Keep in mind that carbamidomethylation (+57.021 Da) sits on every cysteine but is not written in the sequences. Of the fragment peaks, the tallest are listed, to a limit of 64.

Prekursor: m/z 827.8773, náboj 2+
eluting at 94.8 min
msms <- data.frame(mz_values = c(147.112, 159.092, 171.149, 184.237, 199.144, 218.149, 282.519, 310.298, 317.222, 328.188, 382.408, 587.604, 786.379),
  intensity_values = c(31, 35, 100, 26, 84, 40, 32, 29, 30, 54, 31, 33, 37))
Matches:
1) VVEWSANM(+15.99)M(+15.99)EEVAK (probable)
PTMs: oxidation on M8 and oxidation on M9
Chemical formula: C70H111N17O25S2
Precursor error: +1.3 ppm
Intensity explained: 73%
From protein: Ribonuclease (LOC112289602, A9TJW2)
Protein positions: 332-345
Species: Physcomitrium patens
Observed mass: 1653.740 Da
Ions assigned: y1 at 147.112, imm. W at 159.092, a2 at 171.149, b2 at 199.144, y2 at 218.149, y3 at 317.222, b3 at 328.188, b7 at 786.379

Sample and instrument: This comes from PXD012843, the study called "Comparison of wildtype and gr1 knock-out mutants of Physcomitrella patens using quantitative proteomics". In terms of species, the sample is from Physcomitrium patens. Sample conditions: material: protonema; treatment: low light; mixed genotypes: wild type background (plastid roGFP2 sensor line) and gr1 knockout. Protease for the digest: trypsin. Instrument: Q Exactive (fragmentation by HCD).